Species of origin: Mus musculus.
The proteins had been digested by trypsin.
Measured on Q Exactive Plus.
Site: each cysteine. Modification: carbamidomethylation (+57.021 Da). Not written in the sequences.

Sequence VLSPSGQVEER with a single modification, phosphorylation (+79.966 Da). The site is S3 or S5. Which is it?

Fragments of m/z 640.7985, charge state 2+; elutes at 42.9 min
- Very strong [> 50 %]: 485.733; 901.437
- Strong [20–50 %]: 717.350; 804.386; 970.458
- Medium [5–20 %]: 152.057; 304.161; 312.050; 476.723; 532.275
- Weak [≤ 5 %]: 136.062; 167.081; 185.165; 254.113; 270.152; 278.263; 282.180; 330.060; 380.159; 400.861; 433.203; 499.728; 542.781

b3 at 380.159, y7 at 804.386 and y8 at 901.437: consistent with S3, not with S5. The modification lies on S3, hence VLS[+79.9663]PSGQVEER.

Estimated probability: 99%
Ions assigned:
185.17 a2
282.18 b3-H3PO4
304.16 y2
380.16 b3
433.20 y3
485.73 y9-H3PO4^2
532.28 y4
717.35 y6
804.39 y7
901.44 y8
970.46 y9-H3PO4